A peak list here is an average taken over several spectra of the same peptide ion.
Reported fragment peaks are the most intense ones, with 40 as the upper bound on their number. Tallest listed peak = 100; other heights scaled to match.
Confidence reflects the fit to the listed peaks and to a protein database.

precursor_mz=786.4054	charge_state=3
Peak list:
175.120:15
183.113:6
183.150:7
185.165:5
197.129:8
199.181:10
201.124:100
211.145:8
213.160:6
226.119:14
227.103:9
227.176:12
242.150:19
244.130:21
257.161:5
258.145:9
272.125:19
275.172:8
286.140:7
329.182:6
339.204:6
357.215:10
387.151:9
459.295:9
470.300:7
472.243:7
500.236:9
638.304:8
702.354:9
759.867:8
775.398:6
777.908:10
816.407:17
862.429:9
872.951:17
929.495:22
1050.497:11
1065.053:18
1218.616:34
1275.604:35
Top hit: DIN(deam)GVLLLDKPQGMSSNDALQK
How sure: high
Chemical formula: C100H169N27O36S
Calculated monoisotopic mass: 2356.1944 Da
Explained intensity: 79%
Fragment annotation: 275.172 = y2, 459.295 = y4, 775.398 = y7, 862.429 = y8, 1050.497 = y10, 1275.604 = y12, 638.304 = y12 2+, 702.354 = y13 2+, 759.867 = y14 2+, 816.407 = y15 2+, 872.951 = y16 2+, 929.495 = y17 2+, 1065.053 = y20 2+, 500.236 = b5, 257.161 = y2-H2O, 258.145 = y2-NH3, 201.124 = a2, 472.243 = a5, 185.165 = internal-VL-CO, 199.181 = internal-LL-CO, 213.160 = internal-VL, 226.119 = internal-PQ, 227.176 = internal-LL, 242.150 = internal-LQ, 244.130 = internal-DK, 272.125 = internal-N(deam)GV, 286.140 = internal-IN(deam)G, 357.215 = internal-LDK, 470.300 = internal-LLDK

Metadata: Taxon: Escherichia coli. Fragmentation = HCD.